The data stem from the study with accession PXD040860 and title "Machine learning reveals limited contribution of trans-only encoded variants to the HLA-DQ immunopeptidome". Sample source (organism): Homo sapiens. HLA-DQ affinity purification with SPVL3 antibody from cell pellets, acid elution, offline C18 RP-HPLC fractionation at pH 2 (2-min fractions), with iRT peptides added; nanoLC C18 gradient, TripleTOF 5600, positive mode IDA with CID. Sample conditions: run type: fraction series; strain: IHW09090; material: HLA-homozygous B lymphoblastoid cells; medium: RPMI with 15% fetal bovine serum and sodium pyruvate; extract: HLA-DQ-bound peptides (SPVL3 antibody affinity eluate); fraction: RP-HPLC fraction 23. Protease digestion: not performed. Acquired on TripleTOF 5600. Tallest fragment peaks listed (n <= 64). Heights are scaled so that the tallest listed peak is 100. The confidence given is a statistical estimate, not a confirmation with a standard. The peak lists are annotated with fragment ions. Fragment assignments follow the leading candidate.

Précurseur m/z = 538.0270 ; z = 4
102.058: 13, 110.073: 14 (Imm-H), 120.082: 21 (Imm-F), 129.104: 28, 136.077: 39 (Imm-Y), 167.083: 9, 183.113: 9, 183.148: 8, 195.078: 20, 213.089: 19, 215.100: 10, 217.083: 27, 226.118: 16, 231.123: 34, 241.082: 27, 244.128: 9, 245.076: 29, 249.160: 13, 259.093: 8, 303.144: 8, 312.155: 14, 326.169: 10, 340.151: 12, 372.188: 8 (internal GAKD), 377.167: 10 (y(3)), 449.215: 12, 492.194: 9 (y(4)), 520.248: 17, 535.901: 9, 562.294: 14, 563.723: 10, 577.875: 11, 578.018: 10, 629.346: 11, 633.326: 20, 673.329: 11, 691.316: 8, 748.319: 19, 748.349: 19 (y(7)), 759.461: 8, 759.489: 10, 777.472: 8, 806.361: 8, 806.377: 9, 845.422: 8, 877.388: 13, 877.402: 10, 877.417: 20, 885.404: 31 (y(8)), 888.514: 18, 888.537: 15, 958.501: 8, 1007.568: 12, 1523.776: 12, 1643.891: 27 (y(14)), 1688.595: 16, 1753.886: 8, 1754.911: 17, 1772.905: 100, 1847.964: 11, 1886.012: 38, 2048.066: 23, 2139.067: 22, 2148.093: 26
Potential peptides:
1) NYVEFTRILKHGAKDKDD | 0.90
Modifications: none
Theoretical neutral mass: 2148.0964 Da
Mass error: -8.1 ppm
Cleavages seen: 5 of 17
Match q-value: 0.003
From protein: Myosin regulatory light polypeptide 9 (MYL9, P24844)
Protein positions: 155-172
Organism: Homo sapiens
Precursor neutral mass: 2148.079 Da
Order taken from the database: N1-E4, F5-K10, G12-K14, K16-D18